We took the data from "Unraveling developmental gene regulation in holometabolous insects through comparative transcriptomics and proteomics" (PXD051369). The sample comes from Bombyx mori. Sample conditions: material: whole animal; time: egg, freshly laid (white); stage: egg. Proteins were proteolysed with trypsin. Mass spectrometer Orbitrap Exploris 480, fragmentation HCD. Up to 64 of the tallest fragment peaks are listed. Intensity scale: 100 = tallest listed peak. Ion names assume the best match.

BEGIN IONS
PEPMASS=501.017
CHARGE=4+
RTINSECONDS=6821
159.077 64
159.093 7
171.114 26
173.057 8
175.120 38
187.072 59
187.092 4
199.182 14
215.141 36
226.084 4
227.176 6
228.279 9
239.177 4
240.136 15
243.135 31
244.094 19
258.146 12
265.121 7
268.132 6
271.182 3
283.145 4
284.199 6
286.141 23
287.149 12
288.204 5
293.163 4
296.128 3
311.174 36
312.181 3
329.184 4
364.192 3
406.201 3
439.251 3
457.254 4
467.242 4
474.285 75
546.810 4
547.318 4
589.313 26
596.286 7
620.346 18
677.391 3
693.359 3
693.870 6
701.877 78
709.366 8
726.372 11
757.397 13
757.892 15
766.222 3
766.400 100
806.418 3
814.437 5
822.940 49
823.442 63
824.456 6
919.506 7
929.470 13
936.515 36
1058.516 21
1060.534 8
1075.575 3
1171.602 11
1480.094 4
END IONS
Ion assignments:
159.08: a2
159.09: Imm-W
171.11: int(GL)
173.06: int(DG)
175.12: y1
187.07: b2
199.18: int(LL-CO)
215.14: int(LE-CO)
226.08: b3-H2O
227.18: int(LL)
243.14: int(LE)
244.09: b3
271.18: y2-NH3
284.20: int(GLL)
286.14: int(DGL)
288.20: y2
406.20: int(LEY)
457.25: y3-NH3
467.24: int(YFR)
474.29: y3
546.81: y8²⁺
589.31: y4
596.29: int(EYFR)
620.35: y9²⁺
693.36: y10-NH3²⁺
701.88: y10²⁺
726.37: y5
757.40: y11-H2O²⁺
757.89: y11-NH3²⁺
766.40: y11²⁺
822.94: y12²⁺
823.44: y12²⁺ 13C
936.52: y7
Rank 1: ADGLLEYFRPLHDWLR (0.99)
Intensity explained: 78%
Backbone bonds with an ion: 13 of 15
Species: Bombyx mori
Observed mass: 2000.039 Da
Order taken from the database: A1-D2, P10-L11